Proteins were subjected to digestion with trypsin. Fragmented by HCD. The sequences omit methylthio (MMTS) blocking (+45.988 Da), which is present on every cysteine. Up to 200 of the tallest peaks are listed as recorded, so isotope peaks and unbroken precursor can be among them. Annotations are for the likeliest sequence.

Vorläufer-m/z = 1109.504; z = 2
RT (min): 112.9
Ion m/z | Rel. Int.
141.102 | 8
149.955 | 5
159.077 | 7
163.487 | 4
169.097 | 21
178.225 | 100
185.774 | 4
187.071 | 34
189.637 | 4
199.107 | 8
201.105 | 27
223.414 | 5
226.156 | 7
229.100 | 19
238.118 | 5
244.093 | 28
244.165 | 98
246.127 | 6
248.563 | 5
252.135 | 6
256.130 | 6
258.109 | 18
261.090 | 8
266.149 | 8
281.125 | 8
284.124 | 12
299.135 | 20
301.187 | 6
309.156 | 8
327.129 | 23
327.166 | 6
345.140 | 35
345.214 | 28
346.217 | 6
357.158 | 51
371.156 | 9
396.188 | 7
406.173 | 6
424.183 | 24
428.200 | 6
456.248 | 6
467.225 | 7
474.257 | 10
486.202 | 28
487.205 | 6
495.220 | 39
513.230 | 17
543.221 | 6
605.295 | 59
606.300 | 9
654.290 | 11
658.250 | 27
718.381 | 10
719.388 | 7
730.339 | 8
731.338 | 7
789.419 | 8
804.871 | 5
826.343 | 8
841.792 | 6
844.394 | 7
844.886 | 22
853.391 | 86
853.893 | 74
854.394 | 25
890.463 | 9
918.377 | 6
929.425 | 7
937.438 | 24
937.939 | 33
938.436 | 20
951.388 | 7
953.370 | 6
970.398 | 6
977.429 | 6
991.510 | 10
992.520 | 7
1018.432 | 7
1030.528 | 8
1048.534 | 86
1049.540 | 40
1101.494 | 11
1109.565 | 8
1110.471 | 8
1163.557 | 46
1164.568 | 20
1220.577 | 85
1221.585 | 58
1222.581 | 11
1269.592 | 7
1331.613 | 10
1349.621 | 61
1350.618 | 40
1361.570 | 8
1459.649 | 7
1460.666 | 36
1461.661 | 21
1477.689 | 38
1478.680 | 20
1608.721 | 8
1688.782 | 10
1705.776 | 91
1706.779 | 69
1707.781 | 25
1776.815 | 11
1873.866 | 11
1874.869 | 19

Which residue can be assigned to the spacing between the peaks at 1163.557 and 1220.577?
The gap is 57.020, which matches glycine (G), residue mass 57.021.

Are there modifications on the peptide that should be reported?
Yes, deamidation on N12.

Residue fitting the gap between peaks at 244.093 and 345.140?
They sit 101.047 apart, and that matches threonine (T) (residue mass 101.048).

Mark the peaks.
  141.102 internal-PA-CO
  159.077 a2
  169.097 internal-PA
  187.071 b2
  199.107 internal-TP
  201.105 internal-PM-CO
  226.156 y2-H2O
  229.100 internal-PM
  238.118 internal-GTP-H2O
  244.093 b3
  244.165 y2
  256.130 internal-GTP
  258.109 internal-QE
  261.090 internal-ME
  266.149 internal-PAP
  327.129 b4-H2O
  327.166 internal-AGTP
  345.140 b4
  345.214 y3
  346.217 y3 isotope
  357.158 internal-PMQ
  424.183 b5-H2O
  456.248 y4-H2O
  474.257 y4
  486.202 internal-PMQE
  487.205 internal-PMQE isotope
  495.220 b6-H2O
  513.230 b6
  543.221 internal-PMQEG
  605.295 y5
  606.300 y5 isotope
  654.290 internal-PAPMQE
  658.250 internal-PMQEGN(+0.98)
  718.381 y6
  719.388 y6 isotope
  730.339 y14-H2O++
  789.419 y7
  804.871 y15++
  844.394 y16-H2O++
  844.886 y16-NH3++
  853.391 y16++
  853.893 y16++ isotope
  854.394 y16++ 2nd isotope
  890.463 y8
  937.438 y18++
  937.939 y18++ isotope
  938.436 y18++ 2nd isotope
  991.510 y9
  992.520 y9 isotope
  1030.528 y10-H2O
  1048.534 y10
  1049.540 y10 isotope
  1163.557 y11
  1164.568 y11 isotope
  1220.577 y12
  1221.585 y12 isotope
  1222.581 y12 2nd isotope
  1331.613 y13-H2O
  1349.621 y13
  1350.618 y13 isotope
  1460.666 y14-NH3
  1461.661 y14-NH3 isotope
  1477.689 y14
  1608.721 y15
  1705.776 y16
  1706.779 y16 isotope
  1707.781 y16 2nd isotope
  1776.815 y17
  1873.866 y18
  1874.869 y18 isotope

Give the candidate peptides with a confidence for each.
DAGTPAPMQEGN(+0.98)GTTAIMETPK
Conf.: 0.99

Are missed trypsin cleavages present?
None present.